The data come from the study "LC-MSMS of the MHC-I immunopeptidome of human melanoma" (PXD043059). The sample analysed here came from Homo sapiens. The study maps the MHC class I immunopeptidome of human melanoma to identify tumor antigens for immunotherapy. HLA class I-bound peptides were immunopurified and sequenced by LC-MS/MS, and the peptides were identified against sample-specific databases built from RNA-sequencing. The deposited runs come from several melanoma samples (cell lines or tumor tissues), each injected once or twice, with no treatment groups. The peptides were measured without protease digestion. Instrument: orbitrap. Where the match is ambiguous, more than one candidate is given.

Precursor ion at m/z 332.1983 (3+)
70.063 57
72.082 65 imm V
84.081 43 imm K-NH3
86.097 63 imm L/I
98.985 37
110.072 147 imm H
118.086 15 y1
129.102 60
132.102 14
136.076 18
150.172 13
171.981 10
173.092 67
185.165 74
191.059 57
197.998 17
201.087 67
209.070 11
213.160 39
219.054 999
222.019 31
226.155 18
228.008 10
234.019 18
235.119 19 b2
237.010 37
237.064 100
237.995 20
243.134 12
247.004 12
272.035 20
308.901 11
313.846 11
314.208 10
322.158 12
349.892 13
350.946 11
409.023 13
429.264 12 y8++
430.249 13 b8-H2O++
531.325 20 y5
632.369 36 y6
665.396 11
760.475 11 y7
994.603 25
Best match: HPKTGRISV
ID confidence: 0.99
Molecular formula: C43H75N15O12; Theoretical neutral mass: 993.5720 Da; Precursor mass error: +1.1 ppm; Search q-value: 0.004; From protein: DNA primase small subunit (PRIM1, P49642); Precursor neutral mass: 993.573 Da